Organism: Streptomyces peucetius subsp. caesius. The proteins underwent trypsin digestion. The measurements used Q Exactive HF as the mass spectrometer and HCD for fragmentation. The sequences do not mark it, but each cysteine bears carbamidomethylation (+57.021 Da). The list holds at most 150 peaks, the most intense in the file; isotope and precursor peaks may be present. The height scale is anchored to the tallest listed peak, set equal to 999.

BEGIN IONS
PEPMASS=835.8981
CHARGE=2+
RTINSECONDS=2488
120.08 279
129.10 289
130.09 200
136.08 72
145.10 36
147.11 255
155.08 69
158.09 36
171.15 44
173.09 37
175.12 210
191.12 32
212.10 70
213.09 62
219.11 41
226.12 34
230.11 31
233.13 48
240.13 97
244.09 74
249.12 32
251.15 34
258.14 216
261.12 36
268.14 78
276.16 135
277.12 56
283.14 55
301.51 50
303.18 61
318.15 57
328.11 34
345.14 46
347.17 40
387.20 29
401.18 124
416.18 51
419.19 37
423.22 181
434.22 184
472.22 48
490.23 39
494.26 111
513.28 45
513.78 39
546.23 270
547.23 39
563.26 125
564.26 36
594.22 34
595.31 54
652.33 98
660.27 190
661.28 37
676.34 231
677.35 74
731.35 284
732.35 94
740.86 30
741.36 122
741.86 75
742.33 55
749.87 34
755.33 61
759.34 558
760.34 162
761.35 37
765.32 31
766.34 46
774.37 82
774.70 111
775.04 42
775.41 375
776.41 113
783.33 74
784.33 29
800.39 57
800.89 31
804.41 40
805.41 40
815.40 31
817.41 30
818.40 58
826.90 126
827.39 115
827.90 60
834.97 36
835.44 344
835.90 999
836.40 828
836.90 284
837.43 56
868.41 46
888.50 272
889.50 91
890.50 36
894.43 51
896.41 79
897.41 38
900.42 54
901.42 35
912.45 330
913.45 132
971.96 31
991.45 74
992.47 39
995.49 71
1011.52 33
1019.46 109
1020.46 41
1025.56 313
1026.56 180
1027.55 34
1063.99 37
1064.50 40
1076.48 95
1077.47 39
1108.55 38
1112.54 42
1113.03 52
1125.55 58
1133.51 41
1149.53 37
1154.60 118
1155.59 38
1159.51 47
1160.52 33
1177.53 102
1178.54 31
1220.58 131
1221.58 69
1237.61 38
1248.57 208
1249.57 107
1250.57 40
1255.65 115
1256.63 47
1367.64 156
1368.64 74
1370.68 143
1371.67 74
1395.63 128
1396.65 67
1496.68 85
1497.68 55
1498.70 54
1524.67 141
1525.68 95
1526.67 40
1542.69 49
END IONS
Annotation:
m/z 147.11: y1 +K
m/z 276.16: y2 +E
m/z 423.22: y3 +F
m/z 494.26: y4 +A
m/z 595.31: y5 +T
m/z 652.33: y6 +G
m/z 815.40: y7 +Y
m/z 912.45: y8 +P
m/z 1011.52: y9 +V
m/z 1125.55: y10 +N
m/z 268.14: b2 +[Gln->pyro-Glu]-QR
m/z 546.23: b4 +YD
m/z 660.27: b5 +N
m/z 759.34: b6 +V
m/z 1019.46: b8 +PY
m/z 1076.48: b9 +G
m/z 1177.53: b10 +T
m/z 1248.57: b11 +A
m/z 1395.63: b12 +F
m/z 1524.67: b13 +E
m/z 129.10: y1-H2O
m/z 130.09: y1-NH3
m/z 258.14: y2-H2O
m/z 894.43: y8-H2O
m/z 1159.51: b10-H2O
m/z 731.35: a6
m/z 1149.53: a10
m/z 1220.58: a11
m/z 1367.64: a12
m/z 1496.68: a13
m/z 826.90: prec-H2O 2+
m/z 835.90: prec 2+
m/z 145.10: TA-CO internal
m/z 155.08: TA-H2O internal
m/z 173.09: TA internal
m/z 191.12: AF-CO internal
m/z 212.10: GTA-H2O internal
m/z 219.11: AF internal
m/z 230.11: GTA internal
m/z 233.13: PY-CO internal
m/z 249.12: FE-CO internal
m/z 261.12: PY internal
m/z 277.12: FE internal
m/z 318.15: PYG internal
m/z 419.19: PYGT internal
m/z 490.23: PYGTA internal
m/z 120.08: immonium F
m/z 136.08: immonium Y
m/z 547.23: b4 isotope
m/z 661.28: b5 isotope
m/z 732.35: a6 isotope
m/z 760.34: b6 isotope
m/z 761.35: b6 2nd isotope
m/z 827.39: prec-H2O 2+ isotope
m/z 827.90: prec-H2O 2+ 2nd isotope
m/z 836.40: prec 2+ isotope
m/z 836.90: prec 2+ 2nd isotope
m/z 913.45: y8 isotope
m/z 1020.46: b8 isotope
m/z 1160.52: b10-H2O isotope
m/z 1178.54: b10 isotope
m/z 1221.58: a11 isotope
m/z 1249.57: b11 isotope
m/z 1250.57: b11 2nd isotope
m/z 1368.64: a12 isotope
m/z 1497.68: a13 isotope
m/z 1525.68: b13 isotope
Call: [Gln->pyro-Glu]-QRYDNVPYGTAFEK (prob. 0.99)
PTMs: cyclisation to pyroglutamate on the N-terminus; Chemical formula: C76H107N19O24; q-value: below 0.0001; Observed mass: 1669.782 Da